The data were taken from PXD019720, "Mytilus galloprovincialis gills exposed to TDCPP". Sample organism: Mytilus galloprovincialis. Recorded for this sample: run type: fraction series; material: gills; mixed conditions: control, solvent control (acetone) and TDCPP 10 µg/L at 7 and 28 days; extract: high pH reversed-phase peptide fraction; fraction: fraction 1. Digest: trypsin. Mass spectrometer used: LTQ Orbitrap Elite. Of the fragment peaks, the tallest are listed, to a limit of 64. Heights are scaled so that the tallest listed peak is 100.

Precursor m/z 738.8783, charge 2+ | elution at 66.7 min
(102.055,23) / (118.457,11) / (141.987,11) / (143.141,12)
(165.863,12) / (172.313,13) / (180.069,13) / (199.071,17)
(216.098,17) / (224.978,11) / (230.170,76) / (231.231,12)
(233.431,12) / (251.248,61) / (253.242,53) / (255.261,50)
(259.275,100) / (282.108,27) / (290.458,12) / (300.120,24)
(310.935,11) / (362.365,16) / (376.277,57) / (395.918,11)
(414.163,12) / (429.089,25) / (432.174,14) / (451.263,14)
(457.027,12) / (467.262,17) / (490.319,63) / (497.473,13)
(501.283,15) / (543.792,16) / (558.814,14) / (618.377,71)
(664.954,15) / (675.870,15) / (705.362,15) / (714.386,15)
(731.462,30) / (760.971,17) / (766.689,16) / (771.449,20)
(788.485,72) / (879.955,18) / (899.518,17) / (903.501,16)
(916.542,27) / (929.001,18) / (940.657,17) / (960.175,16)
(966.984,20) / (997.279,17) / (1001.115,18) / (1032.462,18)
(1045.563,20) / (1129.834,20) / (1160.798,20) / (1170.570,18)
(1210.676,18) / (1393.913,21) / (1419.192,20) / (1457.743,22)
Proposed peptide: (ac)-SSTNEQGLQNK(tmt)
Estimated confidence: 99%
Modifications: acetylation on the N-terminus and a TMT 6/10/11-plex tag on K11; Formula: C57[13C]4H102N17[15N]O24; Precursor mass error: +0.1 ppm; Explained intensity: 33%; Cleavages seen: 7 of 10; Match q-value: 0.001; Protein's organism: Mytilus galloprovincialis
What each peak is: [(102.055, "a_1"), (199.071, "b_2-18"), (230.170, "whole tag"), (300.120, "b_3-18"), (376.277, "y_1"), (414.163, "b_4-18"), (432.174, "b_4"), (490.319, "y_2"), (618.377, "y_3"), (731.462, "y_4"), (788.485, "y_5"), (899.518, "y_6-17"), (916.542, "y_6")]